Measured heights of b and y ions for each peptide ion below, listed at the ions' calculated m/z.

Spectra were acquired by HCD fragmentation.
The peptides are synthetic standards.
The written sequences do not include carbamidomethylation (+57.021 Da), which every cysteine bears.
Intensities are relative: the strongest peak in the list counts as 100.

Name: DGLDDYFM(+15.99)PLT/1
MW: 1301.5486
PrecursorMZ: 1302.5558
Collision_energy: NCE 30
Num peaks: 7
330.202 100 y3
401.167 40 b4
477.238 97 y4
516.194 35 b5
679.257 40 b6
826.325 59 b7
973.361 37 b8

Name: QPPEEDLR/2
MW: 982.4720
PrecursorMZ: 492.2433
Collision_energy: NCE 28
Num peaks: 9
175.119 7 y1
226.119 1 b2
288.203 60 y2
379.688 78 y6^2
403.230 12 y3
428.214 5 y7^2
532.273 16 y4
661.315 14 y5
758.368 100 y6

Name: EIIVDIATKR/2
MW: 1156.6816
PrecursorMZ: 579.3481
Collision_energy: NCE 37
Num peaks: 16
175.119 27 y1
243.134 76 b2
294.695 4 y5^2
303.214 5 y2
352.208 7 y6^2
356.218 15 b3
401.743 12 y7^2
404.262 12 y3
455.286 1 b4
458.285 13 y8^2
475.299 37 y4
514.827 1 y9^2
588.383 67 y5
703.410 100 y6
802.478 88 y7
915.562 55 y8

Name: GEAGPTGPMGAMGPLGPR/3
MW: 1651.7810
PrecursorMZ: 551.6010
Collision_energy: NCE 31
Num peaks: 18
175.119 7 y1
187.071 14 b2
258.108 5 b3
270.169 40 y5^2
272.172 5 y2
298.679 10 y6^2
315.130 2 b4
329.193 36 y3
364.200 5 y7^2
442.277 24 y4
539.330 62 y5
596.352 100 y6
727.392 31 y7
798.429 5 y8
855.451 14 y9
926.404 10 b11
986.491 7 y10
1083.544 7 y11

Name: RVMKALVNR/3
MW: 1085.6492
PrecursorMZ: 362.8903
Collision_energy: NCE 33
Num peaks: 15
175.119 51 y1
251.161 3 y4^2
256.177 26 b2
289.162 35 y2
293.678 23 b5^2
350.220 2 b6^2
350.727 1 y6^2
387.217 40 b3
388.230 100 y3
501.314 71 y4
515.312 46 b4
572.352 52 y5
586.349 16 b5
699.433 2 b6
700.446 7 y6

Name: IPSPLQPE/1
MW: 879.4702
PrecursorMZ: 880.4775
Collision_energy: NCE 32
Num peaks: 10
148.060 7 y1
211.144 39 b2
245.113 28 y2
298.176 22 b3
373.172 9 y3
395.229 36 b4
508.313 26 b5
583.309 37 y5
636.372 100 b6
767.393 14 y7

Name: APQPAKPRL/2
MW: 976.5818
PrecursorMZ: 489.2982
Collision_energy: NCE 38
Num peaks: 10
169.097 12 b2
297.156 3 b3
341.224 7 y6^2
385.256 13 y3
453.780 2 y8^2
513.351 5 y4
584.388 9 y5
681.441 100 y6
809.499 13 y7
906.552 2 y8

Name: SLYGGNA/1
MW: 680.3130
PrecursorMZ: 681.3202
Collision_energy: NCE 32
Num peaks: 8
201.123 100 b2
204.098 62 y2
261.119 34 y3
318.141 53 y4
364.187 27 b3
478.230 16 b5
481.204 93 y5
592.273 12 b6

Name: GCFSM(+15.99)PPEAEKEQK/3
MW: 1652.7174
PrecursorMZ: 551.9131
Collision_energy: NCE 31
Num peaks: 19
147.113 7 y1
218.059 41 b2
275.171 6 y2
365.128 4 b3
366.698 2 y6^2
404.214 2 y3
452.160 1 b4
479.746 12 y8^2
528.272 100 y9^2
532.309 4 y4
599.195 1 b5
601.790 18 y10^2
645.306 15 y11^2
661.352 3 y5
718.840 33 y12^2
732.389 7 y6
861.431 3 y7
958.484 14 y8
1055.537 58 y9

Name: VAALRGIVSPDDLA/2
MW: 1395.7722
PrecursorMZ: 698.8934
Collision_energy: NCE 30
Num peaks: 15
171.113 14 b2
203.139 13 y2
242.150 5 b3
482.801 3 b10^2
511.335 9 b5
530.246 38 y5
597.828 18 b12^2
617.278 21 y6
654.370 4 b13^2
681.441 26 b7
780.509 100 b8
867.541 85 b9
1079.621 9 b11
1194.648 78 b12
1226.674 5 y12